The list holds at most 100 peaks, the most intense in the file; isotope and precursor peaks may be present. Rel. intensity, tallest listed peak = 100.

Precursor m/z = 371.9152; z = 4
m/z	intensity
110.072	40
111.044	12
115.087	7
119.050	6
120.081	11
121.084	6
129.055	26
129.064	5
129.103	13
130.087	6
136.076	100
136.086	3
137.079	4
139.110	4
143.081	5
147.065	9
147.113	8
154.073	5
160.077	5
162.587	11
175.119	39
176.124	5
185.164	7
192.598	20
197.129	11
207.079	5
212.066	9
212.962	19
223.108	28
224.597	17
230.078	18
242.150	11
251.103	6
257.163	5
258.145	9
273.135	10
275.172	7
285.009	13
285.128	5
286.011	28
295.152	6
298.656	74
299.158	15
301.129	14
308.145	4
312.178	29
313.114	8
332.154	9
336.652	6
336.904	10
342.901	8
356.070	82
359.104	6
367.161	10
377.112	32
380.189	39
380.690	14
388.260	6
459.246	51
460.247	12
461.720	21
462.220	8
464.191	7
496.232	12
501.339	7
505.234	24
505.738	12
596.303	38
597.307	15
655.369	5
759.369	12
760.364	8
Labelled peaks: y1 (175.119), y2 (312.178), y3 (459.246), y4 (596.303), y4²⁺ (298.656), y5 (759.369), y5²⁺ (380.189), y6²⁺ (461.720), y6³⁺ (308.145), y7²⁺ (505.234), b2 (230.078), b3 (377.112), y2-NH3 (295.152), y7-H2O²⁺ (496.232), b2-H2O (212.066), b3-CH4SO (313.114), b3-H2O (359.104), int(SY-CO) (223.108), int(SY) (251.103), int(YH-CO) (273.135), int(YH) (301.129), int(YYH) (464.191), immonium H (110.072), immonium F (120.081), immonium Y (136.076), immonium Y iso1 (137.079), y1 iso1 (176.124), y4²⁺ iso1 (299.158), y5²⁺ iso1 (380.690), y3 iso1 (460.247), y6²⁺ iso1 (462.220), y7²⁺ iso1 (505.738), y4 iso1 (597.307)
Putative peptide: DNM[Oxidation]VSYYHFHR
How sure: near certain, 99%
Other contenders: -
Modifications: oxidation on M3; Formula: C66H89N19O19S; Monoisotopic mass: 1483.6303 Da; Precursor mass error: +0.9 ppm; Explained intensity: 62%; Bonds covered: 9 of 10; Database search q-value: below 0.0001; Precursor neutral mass: 1483.632 Da; Order not fixed by the main ion series: D1-N2

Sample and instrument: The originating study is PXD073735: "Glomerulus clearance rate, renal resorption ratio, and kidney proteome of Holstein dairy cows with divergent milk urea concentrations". This one is from Bos taurus. Digested with trypsin. Analysis was carried out on Q Exactive HF.